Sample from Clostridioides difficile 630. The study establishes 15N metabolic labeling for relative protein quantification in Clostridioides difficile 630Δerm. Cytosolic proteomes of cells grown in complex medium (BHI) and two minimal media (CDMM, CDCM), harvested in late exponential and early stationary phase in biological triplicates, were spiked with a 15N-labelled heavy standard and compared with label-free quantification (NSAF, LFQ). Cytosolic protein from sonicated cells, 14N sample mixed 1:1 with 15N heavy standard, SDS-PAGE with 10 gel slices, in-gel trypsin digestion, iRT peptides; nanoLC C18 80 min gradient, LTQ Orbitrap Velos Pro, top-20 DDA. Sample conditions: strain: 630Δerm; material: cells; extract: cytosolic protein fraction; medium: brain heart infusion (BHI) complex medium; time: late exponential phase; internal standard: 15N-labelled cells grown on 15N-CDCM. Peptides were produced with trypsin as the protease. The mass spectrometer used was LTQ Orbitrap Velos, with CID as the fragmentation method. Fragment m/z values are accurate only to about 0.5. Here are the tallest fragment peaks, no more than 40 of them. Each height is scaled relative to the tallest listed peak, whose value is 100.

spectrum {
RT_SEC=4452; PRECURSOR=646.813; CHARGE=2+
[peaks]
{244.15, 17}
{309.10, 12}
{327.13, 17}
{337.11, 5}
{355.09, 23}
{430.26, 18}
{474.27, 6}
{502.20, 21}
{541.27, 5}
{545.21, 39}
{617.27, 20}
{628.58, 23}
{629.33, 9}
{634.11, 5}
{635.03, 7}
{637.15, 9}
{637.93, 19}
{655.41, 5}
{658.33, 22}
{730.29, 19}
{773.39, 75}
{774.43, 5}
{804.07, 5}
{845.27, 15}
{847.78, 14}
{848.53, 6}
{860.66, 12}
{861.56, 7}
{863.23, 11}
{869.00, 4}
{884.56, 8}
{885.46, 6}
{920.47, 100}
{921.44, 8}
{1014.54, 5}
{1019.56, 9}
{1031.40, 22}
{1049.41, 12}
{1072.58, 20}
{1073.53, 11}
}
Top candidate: EGSVFDIDWPK (0.99)
Modifications: none | Monoisotopic mass: 1291.6085 Da | Matched intensity: 69% | Protein: Leucine--tRNA ligase (leuS, Q182K8) | Residues: 725-735 | Observed mass: 1291.611 Da
Identified fragments: y2 (244.15), b4-H2O (355.09), y3 (430.26), b5-H2O (502.20), y4 (545.21), b6-H2O (617.27), precursor-H2O^2+ (637.93), y5 (658.33), b7-H2O (730.29), y6 (773.39), y6 M+1 (774.43), b8-H2O (845.27), b8 (863.23), y7 (920.47), y7 M+1 (921.44), y8 (1019.56), b9-H2O (1031.40), b9 (1049.41)